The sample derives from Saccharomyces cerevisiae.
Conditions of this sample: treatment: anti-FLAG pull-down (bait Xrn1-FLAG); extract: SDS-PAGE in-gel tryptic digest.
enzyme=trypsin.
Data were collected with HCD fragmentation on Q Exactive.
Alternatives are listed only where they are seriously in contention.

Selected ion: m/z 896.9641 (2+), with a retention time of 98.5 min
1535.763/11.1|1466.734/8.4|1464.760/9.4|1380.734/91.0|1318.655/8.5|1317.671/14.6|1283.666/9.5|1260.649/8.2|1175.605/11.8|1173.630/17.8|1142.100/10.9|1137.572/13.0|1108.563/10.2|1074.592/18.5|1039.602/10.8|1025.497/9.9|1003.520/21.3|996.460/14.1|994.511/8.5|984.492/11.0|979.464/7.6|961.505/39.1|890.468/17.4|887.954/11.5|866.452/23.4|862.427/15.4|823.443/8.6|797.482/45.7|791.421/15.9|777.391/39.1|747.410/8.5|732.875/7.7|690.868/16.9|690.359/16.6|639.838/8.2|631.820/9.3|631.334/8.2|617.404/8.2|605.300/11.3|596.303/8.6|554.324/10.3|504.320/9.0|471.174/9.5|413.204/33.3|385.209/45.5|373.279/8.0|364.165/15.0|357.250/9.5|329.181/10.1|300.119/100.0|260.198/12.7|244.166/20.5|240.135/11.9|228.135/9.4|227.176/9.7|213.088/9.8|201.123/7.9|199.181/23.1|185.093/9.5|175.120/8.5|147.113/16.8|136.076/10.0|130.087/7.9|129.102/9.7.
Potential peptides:
1. SPDLPDEEIPTLELPK	firm, 99%
Modified residues: none
Formula: C80H129N17O29
Calculated mass: 1791.9142 Da
Mass error: -0.3 ppm
Matched intensity: 44%
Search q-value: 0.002
Protein match: 5'-3' exoribonuclease 1 (XRN1, P22147)
Organism: Saccharomyces cerevisiae
Precursor neutral mass: 1791.914 Da
Cleavage: one end was not made by the enzyme
Order not fixed by the main ion series: S1-P2, D6-E7, E8-I9, P10-E13
Peak labels: 129.102 is y1-H2O | 130.087 is y1-NH3 | 147.113 is y1 | 185.093 is b2 | 244.166 is y2 | 300.119 is b3 | 357.250 is y3 | 385.209 is a4 | 413.204 is b4 | 471.174 is internal PDEE | 690.868 is y12²⁺ | 747.410 is y13²⁺ | 797.482 is y7 | 887.954 is precursor-H2O²⁺ | 996.460 is b9 | 1039.602 is y9 | 1283.666 is y11 | 1380.734 is y12